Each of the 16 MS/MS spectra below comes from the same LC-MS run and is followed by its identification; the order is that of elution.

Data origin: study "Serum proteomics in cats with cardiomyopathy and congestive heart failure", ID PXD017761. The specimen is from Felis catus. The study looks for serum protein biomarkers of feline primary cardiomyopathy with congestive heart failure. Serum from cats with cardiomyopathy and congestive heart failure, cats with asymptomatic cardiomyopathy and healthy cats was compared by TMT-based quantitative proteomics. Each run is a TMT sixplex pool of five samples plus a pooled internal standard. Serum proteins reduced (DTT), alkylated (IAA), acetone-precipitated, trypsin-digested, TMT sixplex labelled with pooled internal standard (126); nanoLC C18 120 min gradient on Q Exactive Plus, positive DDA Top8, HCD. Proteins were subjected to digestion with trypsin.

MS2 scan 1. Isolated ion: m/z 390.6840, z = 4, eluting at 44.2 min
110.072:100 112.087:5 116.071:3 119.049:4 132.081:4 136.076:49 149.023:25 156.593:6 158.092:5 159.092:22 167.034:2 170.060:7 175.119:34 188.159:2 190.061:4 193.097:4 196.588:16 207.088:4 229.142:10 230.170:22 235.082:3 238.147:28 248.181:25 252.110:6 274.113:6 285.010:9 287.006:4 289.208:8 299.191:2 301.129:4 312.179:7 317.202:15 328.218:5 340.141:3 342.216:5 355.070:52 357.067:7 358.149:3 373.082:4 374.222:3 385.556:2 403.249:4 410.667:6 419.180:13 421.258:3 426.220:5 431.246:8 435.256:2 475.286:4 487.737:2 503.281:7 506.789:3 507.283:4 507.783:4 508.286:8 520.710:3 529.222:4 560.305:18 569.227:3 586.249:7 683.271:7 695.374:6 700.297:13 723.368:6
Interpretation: (+229.16)-SWGYHNC(+57.02)NHR - very high, 99%
Ion assignments: {"y1": 175.119, "y2": 312.179, "y2++": 156.593, "y3": 426.220, "y4": 586.249, "y5": 700.297, "y6++": 419.180, "y8++": 529.222, "b1": 317.202, "b2": 503.281, "b3": 560.305, "b4": 723.368, "b6++": 487.737, "y1-NH3": 158.092, "y4-NH3": 569.227, "y5-NH3": 683.271, "y6-NH3++": 410.667, "y8-NH3++": 520.710, "a1": 289.208, "a2": 475.286, "a4": 695.374, "internal-HN": 252.110, "internal-YH": 301.129, "internal-GYH": 358.149, "immonium H": 110.072, "immonium R-NH3": 112.087, "immonium Y": 136.076, "immonium W": 159.092, "whole tag": 230.170}

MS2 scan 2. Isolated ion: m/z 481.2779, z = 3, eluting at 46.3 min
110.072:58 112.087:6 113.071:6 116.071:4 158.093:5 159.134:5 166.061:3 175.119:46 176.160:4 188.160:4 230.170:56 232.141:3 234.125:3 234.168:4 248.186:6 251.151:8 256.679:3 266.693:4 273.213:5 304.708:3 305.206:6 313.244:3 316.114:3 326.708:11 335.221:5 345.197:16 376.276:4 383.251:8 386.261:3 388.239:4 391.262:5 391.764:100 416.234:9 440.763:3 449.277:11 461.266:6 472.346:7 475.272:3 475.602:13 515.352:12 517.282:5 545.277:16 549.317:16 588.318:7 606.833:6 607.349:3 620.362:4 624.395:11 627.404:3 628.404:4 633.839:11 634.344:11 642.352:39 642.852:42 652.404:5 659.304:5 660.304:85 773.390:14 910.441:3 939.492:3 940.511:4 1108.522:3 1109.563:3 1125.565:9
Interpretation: (+229.16)-DAEDLHK(+229.16)R - very high, 99%
Ion assignments: {"y1": 175.119, "y2++": 266.693, "y3++": 335.221, "y4++": 391.764, "y5++": 449.277, "y7++": 549.317, "b1": 345.197, "b2": 416.234, "b3": 545.277, "b4": 660.304, "b5": 773.390, "b6": 910.441, "y1-NH3": 158.093, "y2-NH3": 515.352, "y3-NH3": 652.404, "y3-NH3++": 326.708, "y4-NH3++": 383.251, "y5-NH3++": 440.763, "a2": 388.239, "a3": 517.282, "parent-H2O+++": 475.272, "parent-NH3+++": 475.602, "internal-LH": 251.151, "internal-AED": 316.114, "immonium H": 110.072, "immonium R-NH3": 112.087, "whole tag": 230.170}

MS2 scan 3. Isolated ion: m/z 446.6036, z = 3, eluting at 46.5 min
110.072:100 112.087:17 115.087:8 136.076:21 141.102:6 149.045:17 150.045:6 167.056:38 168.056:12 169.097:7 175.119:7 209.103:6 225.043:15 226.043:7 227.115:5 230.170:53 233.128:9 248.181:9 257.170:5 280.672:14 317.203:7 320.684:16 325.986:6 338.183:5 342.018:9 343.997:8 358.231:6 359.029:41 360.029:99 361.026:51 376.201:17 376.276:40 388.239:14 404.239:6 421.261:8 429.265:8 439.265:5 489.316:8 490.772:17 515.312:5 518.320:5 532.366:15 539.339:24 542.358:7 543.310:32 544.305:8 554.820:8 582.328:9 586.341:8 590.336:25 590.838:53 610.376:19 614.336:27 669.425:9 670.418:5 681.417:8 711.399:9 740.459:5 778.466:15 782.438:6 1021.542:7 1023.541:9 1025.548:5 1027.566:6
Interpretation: (+229.16)-SSRPAAYK(+229.16) - very high, 99%
Ion assignments: {"y1": 376.276, "y2": 539.339, "y3": 610.376, "y4": 681.417, "y5": 778.466, "b1": 317.203, "b2": 404.239, "b3++": 280.672, "b3-NH3": 543.310, "b4-NH3++": 320.684, "b5-NH3": 711.399, "b6-NH3": 782.438, "immonium R-NH3": 112.087, "immonium Y": 136.076, "whole tag": 230.170}

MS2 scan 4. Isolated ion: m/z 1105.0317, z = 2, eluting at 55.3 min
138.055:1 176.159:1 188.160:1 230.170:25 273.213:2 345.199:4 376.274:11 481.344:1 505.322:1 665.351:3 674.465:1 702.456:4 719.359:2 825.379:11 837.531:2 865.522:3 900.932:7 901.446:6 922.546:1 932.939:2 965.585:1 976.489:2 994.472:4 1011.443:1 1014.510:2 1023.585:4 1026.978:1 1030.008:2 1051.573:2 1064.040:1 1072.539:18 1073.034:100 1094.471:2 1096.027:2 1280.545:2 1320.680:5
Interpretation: (+229.16)-DK(+229.16)YGEM(+15.99)ADC(+57.02)C(+57.02)EK(+229.16) - very high, 99%
Ion assignments: {"y1": 376.274, "y2": 505.322, "y3": 665.351, "y4": 825.379, "y6": 1011.443, "y11++": 932.939, "b1": 345.199, "b2": 702.456, "b3": 865.522, "b4": 922.546, "b5": 1051.573, "y9-CH4SO": 1280.545, "b8-CH4SO": 1320.680, "a2": 674.465, "a3": 837.531, "a5": 1023.585, "parent-CH4SO++": 1073.034, "parent-H2O++": 1096.027, "whole tag": 230.170}

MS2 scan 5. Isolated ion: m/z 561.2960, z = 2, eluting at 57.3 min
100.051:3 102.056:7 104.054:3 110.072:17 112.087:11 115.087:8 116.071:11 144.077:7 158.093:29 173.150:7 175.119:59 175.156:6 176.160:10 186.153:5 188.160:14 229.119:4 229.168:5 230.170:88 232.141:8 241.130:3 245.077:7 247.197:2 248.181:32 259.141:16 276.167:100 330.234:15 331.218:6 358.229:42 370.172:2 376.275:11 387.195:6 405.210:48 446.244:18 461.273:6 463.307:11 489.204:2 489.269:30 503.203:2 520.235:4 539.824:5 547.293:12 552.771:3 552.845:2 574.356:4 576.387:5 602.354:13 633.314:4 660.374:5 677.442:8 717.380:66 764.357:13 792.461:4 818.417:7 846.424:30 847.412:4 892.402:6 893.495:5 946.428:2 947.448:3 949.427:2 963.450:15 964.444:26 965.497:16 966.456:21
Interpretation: (+229.16)-QMLDETR - very high, 99%
Ion assignments: {"y1": 175.119, "y2": 276.167, "y3": 405.210, "y4": 520.235, "y5": 633.314, "y6": 764.357, "b1": 358.229, "b2": 489.269, "b3": 602.354, "b4": 717.380, "b5": 846.424, "y1-NH3": 158.093, "y2-NH3": 259.141, "y3-H2O": 387.195, "a1": 330.234, "a2": 461.273, "a3": 574.356, "internal-LD": 229.119, "internal-DE": 245.077, "internal-MLDE": 489.204, "immonium E": 102.056, "immonium M": 104.054, "immonium R-NH3": 112.087, "whole tag": 230.170}

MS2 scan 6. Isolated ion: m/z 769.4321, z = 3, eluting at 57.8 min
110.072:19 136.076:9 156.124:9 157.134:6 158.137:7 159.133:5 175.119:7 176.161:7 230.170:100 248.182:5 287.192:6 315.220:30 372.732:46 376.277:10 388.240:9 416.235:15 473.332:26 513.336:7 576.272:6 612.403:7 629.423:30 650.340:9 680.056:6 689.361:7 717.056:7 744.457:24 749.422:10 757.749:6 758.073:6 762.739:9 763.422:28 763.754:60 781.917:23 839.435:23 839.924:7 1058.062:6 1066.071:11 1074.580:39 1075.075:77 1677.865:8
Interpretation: (+229.16)-GEC(+57.02)IISSNK(+229.16)DDRPK(+229.16) - very high, 99%
Ion assignments: {"y1": 376.277, "y2": 473.332, "y3": 629.423, "y3++": 315.220, "y4": 744.457, "y4++": 372.732, "b1": 287.192, "b2": 416.235, "b3": 576.272, "b4": 689.361, "b10++": 781.917, "b11": 1677.865, "b11++": 839.435, "y3-NH3": 612.403, "a2": 388.240, "parent-H2O+++": 763.422, "parent-NH3+++": 763.754, "whole tag": 230.170}

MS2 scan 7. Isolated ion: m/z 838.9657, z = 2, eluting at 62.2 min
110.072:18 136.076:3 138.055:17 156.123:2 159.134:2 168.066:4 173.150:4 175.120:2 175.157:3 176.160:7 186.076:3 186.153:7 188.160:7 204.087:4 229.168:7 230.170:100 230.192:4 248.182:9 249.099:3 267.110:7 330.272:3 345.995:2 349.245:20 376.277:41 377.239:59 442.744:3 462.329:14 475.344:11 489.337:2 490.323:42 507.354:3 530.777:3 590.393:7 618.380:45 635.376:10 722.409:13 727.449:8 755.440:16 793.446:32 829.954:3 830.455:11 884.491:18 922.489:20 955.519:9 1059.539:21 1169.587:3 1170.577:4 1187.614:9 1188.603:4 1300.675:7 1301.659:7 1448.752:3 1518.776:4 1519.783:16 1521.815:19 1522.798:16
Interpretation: (+229.16)-FIQHEASC(+57.02)VK(+229.16) - very high, 99%
Ion assignments: {"y1": 376.277, "y2": 475.344, "y3": 635.376, "y4": 722.409, "y5": 793.446, "y6": 922.489, "y7": 1059.539, "y8": 1187.614, "y9": 1300.675, "b1": 377.239, "b2": 490.323, "b3": 618.380, "b4": 755.440, "b5": 884.491, "b5++": 442.744, "b6": 955.519, "b9": 1301.659, "y8-H2O": 1169.587, "y8-NH3": 1170.577, "a1": 349.245, "a2": 462.329, "a3": 590.393, "a4": 727.449, "parent-H2O++": 829.954, "parent-NH3++": 830.455, "internal-HE-H2O": 249.099, "internal-HE": 267.110, "immonium H": 110.072, "whole tag": 230.170}

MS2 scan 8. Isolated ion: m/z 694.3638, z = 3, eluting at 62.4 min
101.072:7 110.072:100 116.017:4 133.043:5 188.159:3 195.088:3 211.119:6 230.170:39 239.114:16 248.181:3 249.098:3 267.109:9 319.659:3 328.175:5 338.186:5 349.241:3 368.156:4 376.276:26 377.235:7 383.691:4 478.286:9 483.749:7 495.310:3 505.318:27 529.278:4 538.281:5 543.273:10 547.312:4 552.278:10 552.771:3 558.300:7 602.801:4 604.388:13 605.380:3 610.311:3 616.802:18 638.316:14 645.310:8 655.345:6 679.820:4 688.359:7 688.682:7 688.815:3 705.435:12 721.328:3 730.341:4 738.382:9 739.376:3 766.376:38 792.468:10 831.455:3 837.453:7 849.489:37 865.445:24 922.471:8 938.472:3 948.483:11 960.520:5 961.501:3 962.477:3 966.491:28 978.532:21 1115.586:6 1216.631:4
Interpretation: (+229.16)-FTC(+57.02)QVTHEGSTVEK(+229.16) - very high, 99%
Ion assignments: {"y1": 376.276, "y2": 505.318, "y3": 604.388, "y4": 705.435, "y5": 792.468, "y6": 849.489, "y7": 978.532, "y8": 1115.586, "y8++": 558.300, "y9": 1216.631, "b1": 377.235, "b2": 478.286, "b3": 638.316, "b4": 766.376, "b5": 865.445, "b6": 966.491, "b7++": 552.278, "b8++": 616.802, "b9++": 645.310, "y7-H2O": 960.520, "y7-NH3": 961.501, "b6-H2O": 948.483, "b7-H2O++": 543.273, "b10-H2O++": 679.820, "b11-H2O++": 730.341, "a1": 349.241, "a4": 738.382, "a5": 837.453, "parent-H2O+++": 688.359, "parent-NH3+++": 688.682, "internal-TH-CO": 211.119, "internal-TH": 239.114, "internal-HE-H2O": 249.098, "internal-HE": 267.109, "internal-THE": 368.156, "immonium Q": 101.072, "immonium H": 110.072, "immonium C(cam)": 133.043, "whole tag": 230.170}

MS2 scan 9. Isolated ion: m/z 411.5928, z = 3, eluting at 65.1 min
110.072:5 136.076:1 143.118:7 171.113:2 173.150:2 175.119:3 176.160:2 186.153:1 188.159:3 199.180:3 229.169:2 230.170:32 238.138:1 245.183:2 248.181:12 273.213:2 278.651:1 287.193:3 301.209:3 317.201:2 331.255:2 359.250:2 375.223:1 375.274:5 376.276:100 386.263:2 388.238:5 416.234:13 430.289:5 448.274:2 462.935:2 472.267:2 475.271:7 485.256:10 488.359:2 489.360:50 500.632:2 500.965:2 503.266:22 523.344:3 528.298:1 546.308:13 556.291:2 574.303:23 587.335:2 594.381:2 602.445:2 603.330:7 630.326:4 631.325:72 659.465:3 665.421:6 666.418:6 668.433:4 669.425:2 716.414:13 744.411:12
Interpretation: (+229.16)-GESAGLIK(+229.16) - very high, 99%
Ion assignments: {"y1": 376.276, "y2": 489.360, "y2++": 245.183, "y3": 602.445, "y4": 659.465, "b1": 287.193, "b2": 416.234, "b3": 503.266, "b4": 574.303, "b5": 631.325, "b6": 744.411, "y1-NH3": 359.250, "b3-H2O": 485.256, "b4-H2O": 556.291, "a2": 388.238, "a3": 475.271, "a4": 546.308, "a5": 603.330, "a6": 716.414, "internal-GL-CO": 143.118, "internal-GL": 171.113, "whole tag": 230.170}

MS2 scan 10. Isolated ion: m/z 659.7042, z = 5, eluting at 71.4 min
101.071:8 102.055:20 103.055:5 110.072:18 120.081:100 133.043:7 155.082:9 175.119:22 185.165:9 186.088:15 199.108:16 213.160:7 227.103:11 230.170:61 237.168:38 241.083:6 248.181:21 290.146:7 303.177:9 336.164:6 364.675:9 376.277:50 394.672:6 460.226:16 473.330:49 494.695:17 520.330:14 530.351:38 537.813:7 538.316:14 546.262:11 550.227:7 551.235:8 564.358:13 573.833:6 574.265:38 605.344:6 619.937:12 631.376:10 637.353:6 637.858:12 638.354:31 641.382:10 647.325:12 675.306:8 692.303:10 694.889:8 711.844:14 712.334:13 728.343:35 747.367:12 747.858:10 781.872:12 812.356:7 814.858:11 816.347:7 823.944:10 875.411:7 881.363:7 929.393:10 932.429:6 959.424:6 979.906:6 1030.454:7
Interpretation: (+229.16)-DDNPGFGQLVTPEADAM(+15.99)C(+57.02)TAFHENEQR - high, 90%
Ion assignments: {"y1": 175.119, "y2": 303.177, "y4": 546.262, "y5": 675.306, "y6": 812.356, "y7": 959.424, "y8": 1030.454, "b2": 460.226, "b3": 574.265, "b5": 728.343, "b6": 875.411, "b7": 932.429, "immonium Q": 101.071, "immonium E": 102.055, "immonium H": 110.072, "immonium F": 120.081, "immonium C(cam)": 133.043, "whole tag": 230.170}

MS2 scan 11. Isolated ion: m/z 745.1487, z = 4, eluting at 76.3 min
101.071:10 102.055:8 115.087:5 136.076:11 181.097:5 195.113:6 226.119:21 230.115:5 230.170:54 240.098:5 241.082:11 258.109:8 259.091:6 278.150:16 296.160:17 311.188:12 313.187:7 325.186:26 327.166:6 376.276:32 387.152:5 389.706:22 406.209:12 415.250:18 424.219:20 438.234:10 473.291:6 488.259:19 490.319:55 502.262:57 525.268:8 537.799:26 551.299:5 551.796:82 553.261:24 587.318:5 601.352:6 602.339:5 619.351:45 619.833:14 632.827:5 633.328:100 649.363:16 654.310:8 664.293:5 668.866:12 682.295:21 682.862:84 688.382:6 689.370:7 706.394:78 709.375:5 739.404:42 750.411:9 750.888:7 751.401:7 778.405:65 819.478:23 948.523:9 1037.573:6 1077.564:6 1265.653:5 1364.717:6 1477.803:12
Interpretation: (+229.16)-GQPHEPQVYVLPPTQEELSENK(+229.16) - very high, 99%
Ion assignments: {"y1": 376.276, "y2": 490.319, "y4": 706.394, "y5": 819.478, "y6": 948.523, "y7": 1077.564, "y11++": 750.888, "b2": 415.250, "b4": 649.363, "b4++": 325.186, "b5": 778.405, "b5++": 389.706, "b6++": 438.234, "b7++": 502.262, "b8++": 551.796, "b9": 1265.653, "b9++": 633.328, "b10": 1364.717, "b10++": 682.862, "b11": 1477.803, "b11++": 739.404, "y2-NH3": 473.291, "y3-H2O": 601.352, "y3-NH3": 602.339, "y4-H2O": 688.382, "y4-NH3": 689.370, "a5": 750.411, "internal-PP": 195.113, "internal-QP": 226.119, "internal-TQ": 230.115, "internal-QE-H2O": 240.098, "internal-EE-H2O": 241.082, "internal-QE": 258.109, "internal-EE": 259.091, "internal-PPT-H2O": 278.150, "internal-PPT": 296.160, "internal-PTQ": 327.166, "internal-QEE": 387.152, "internal-PPTQ": 424.219, "internal-PPTQE": 553.261, "internal-PQVYV": 587.318, "immonium Q": 101.071, "immonium E": 102.055, "immonium Y": 136.076, "whole tag": 230.170}

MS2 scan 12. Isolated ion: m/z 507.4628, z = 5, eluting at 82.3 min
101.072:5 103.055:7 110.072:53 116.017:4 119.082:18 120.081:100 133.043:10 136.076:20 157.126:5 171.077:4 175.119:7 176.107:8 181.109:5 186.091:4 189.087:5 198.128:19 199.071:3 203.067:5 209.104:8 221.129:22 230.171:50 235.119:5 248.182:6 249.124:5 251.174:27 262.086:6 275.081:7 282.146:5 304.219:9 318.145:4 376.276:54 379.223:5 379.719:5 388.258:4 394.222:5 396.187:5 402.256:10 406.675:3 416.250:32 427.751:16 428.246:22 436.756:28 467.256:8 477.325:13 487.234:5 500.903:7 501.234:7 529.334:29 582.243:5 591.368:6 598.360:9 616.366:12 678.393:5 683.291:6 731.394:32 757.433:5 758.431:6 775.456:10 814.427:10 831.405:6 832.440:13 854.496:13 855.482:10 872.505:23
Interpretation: (+229.16)-WLSDTFTC(+57.02)NVAHPPSNTK(+229.16) - very high, 99%
Ion assignments: {"y1": 376.276, "y2": 477.325, "y3": 591.368, "y4": 678.393, "y5": 775.456, "y6": 872.505, "y6++": 436.756, "b1": 416.250, "b2": 529.334, "b3": 616.366, "b4": 731.394, "b5": 832.440, "b12++": 831.405, "y5-NH3": 758.431, "y5-H2O++": 379.223, "y5-NH3++": 379.719, "y6-H2O": 854.496, "y6-NH3": 855.482, "y6-H2O++": 427.751, "y6-NH3++": 428.246, "b3-H2O": 598.360, "b5-H2O": 814.427, "a1": 388.258, "internal-AH-CO": 181.109, "internal-SD": 203.067, "internal-AH": 209.104, "internal-TF-CO": 221.129, "internal-HP": 235.119, "internal-TF": 249.124, "internal-TC(+57.02)": 262.086, "internal-C(+57.02)N": 275.081, "internal-PPS": 282.146, "internal-PPSN": 396.187, "immonium H": 110.072, "immonium F": 120.081, "immonium C(cam)": 133.043, "whole tag": 230.171}

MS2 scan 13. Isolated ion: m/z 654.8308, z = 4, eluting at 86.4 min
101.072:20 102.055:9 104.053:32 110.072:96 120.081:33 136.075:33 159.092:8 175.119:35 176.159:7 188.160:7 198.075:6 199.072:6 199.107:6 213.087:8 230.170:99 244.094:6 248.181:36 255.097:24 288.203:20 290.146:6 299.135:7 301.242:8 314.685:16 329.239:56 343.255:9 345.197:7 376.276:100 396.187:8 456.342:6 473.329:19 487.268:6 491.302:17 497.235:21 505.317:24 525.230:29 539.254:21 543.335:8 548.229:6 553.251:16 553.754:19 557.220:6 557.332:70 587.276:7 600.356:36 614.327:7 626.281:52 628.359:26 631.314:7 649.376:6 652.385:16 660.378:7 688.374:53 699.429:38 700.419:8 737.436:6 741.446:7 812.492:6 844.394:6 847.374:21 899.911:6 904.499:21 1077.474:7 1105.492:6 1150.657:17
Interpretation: (+229.16)-VPMMLQDTEDHWYLHDK(+229.16) - very high, 99%
Ion assignments: {"y1": 376.276, "y2": 491.302, "y3": 628.359, "y3++": 314.685, "y4": 741.446, "y7++": 614.327, "y11++": 844.394, "b1": 329.239, "b3": 557.332, "b4": 688.374, "y12-NH3++": 899.911, "a1": 301.242, "a4": 660.378, "internal-QD": 244.094, "immonium Q": 101.072, "immonium E": 102.055, "immonium M": 104.053, "immonium H": 110.072, "immonium Y": 136.075, "immonium W": 159.092, "whole tag": 230.170}

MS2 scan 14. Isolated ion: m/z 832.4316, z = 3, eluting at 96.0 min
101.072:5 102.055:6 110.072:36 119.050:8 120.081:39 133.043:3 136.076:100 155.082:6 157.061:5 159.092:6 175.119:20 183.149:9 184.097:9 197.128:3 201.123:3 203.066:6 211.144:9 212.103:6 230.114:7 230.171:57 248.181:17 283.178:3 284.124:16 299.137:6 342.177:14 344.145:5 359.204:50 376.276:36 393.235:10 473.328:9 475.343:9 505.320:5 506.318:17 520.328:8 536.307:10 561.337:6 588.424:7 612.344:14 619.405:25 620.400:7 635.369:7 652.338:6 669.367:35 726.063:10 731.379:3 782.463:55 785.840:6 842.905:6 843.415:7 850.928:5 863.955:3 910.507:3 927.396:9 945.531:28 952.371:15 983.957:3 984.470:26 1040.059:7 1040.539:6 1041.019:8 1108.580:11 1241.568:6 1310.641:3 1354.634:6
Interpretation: (+229.16)-YLLYYYSDSSTQLGPGVPSR - very high, 99%
Ion assignments: {"y1": 175.119, "y3": 359.204, "y6": 612.344, "y7": 669.367, "y9": 910.507, "b1": 393.235, "b2": 506.318, "b3": 619.405, "b4": 782.463, "b5": 945.531, "b6": 1108.580, "b8": 1310.641, "y3-NH3": 342.177, "y7-NH3": 652.338, "internal-GP": 155.082, "internal-VP": 197.128, "internal-SD": 203.066, "internal-GPG": 212.103, "internal-TQ": 230.114, "immonium Q": 101.072, "immonium Y": 136.076, "whole tag": 230.171}

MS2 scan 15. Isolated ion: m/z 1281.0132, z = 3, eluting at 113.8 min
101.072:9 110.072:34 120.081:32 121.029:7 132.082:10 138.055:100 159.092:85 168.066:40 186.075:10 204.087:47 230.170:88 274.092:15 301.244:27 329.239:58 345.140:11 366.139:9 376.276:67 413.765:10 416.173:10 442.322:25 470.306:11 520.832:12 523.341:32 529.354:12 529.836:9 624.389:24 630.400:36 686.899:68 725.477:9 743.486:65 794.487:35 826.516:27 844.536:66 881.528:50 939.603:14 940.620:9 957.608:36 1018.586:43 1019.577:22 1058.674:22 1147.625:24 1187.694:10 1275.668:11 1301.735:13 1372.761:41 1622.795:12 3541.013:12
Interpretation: (+229.16)-VLSTLTITENAWLSQSVFTC(+57.02)NVEHSGLTFK(+229.16) - very high, 99%
Ion assignments: {"y1": 376.276, "y2": 523.341, "y3": 624.389, "y5": 794.487, "y6": 881.528, "y7": 1018.586, "y8": 1147.625, "b1": 329.239, "b2": 442.322, "b3": 529.354, "b4": 630.400, "b5": 743.486, "b6": 844.536, "b7": 957.608, "b8": 1058.674, "b9": 1187.694, "b10": 1301.735, "b5-H2O": 725.477, "b6-H2O": 826.516, "b7-H2O": 939.603, "a1": 301.244, "internal-TEN": 345.140, "internal-TENA": 416.173, "immonium Q": 101.072, "immonium H": 110.072, "immonium F": 120.081, "immonium W": 159.092, "whole tag": 230.170}

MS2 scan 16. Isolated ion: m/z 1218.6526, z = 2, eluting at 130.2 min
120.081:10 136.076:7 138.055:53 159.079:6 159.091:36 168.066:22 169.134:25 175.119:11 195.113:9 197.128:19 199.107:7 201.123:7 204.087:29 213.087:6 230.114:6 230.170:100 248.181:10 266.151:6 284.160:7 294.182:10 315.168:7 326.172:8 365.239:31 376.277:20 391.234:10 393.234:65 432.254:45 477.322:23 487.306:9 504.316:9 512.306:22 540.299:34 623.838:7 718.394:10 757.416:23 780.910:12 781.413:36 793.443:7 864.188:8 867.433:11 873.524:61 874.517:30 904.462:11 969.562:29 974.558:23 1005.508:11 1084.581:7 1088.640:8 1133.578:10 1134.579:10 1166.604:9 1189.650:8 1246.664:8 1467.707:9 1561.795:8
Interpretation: (+229.16)-YFPETWIWDLVPLDLSGR - high, 90%
Ion assignments: {"y1": 175.119, "y4": 432.254, "y7": 757.416, "y9": 969.562, "y10": 1084.581, "b1": 393.234, "b2": 540.299, "b5": 867.433, "b7": 1166.604, "b9": 1467.707, "a1": 365.239, "a2": 512.306, "internal-PLD": 326.172, "immonium F": 120.081, "immonium Y": 136.076, "immonium W": 159.091, "whole tag": 230.170}